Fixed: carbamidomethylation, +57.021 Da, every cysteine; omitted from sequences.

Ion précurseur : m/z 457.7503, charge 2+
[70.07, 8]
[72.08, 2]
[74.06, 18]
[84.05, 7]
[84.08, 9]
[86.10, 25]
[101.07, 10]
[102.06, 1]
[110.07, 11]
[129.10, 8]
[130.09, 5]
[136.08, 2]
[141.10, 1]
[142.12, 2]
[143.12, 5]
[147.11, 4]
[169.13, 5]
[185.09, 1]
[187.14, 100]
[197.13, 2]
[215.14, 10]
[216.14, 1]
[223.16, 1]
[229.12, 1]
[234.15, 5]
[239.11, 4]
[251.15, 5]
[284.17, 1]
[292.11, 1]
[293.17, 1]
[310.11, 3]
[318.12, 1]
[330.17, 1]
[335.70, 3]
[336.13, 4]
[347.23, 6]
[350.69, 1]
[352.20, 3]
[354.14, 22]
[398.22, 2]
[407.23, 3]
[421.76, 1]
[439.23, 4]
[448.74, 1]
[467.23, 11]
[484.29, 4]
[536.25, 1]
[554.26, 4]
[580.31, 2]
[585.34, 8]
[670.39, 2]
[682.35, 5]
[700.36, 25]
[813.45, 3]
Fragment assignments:
- y1, 147.11
- y2, 234.15
- y3, 347.23
- y4, 484.29
- y5, 585.34
- y5²⁺, 293.17
- y6, 700.36
- y6²⁺, 350.69
- y7, 813.45
- y7²⁺, 407.23
- b2, 215.14
- b3, 330.17
- y1-H2O, 129.10
- y1-NH3, 130.09
- y2-H2O, 216.14
- y5-H2O²⁺, 284.17
- y6-H2O, 682.35
- y7-H2O²⁺, 398.22
- b2-H2O, 197.13
- a1, 74.06
- a2, 187.14
- prec-H2O²⁺, 448.74
- internal-HL-CO, 223.16
- internal-LD, 229.12
- internal-TH, 239.11
- internal-HL, 251.15
- internal-DTH-H2O, 336.13
- internal-THL, 352.20
- internal-DTH, 354.14
- internal-THLS, 439.23
- internal-LDTH, 467.23
- immonium K-NH3, 84.08
- immonium L/I, 86.10
- immonium H, 110.07
Ranked matches:
1. TLDTHLSK | high
Modifications: none; Calculated mass: 913.4869 Da; Mass error: -0.9 ppm; Matched intensity: 83%; Protein: Glutathione S-transferase (FUG_LOCUS511876, A0A4U9EYM9); Protein's organism: Gibberella zeae; Precursor neutral mass: 913.486 Da; Order not shown by the fragments: none

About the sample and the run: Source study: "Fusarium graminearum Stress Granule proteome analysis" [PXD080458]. Taxon: Fusarium graminearum. Conditions of this sample: extract: stress granule-enriched fraction. The proteins had been digested by trypsin. Mass spectrometer used: Q Exactive.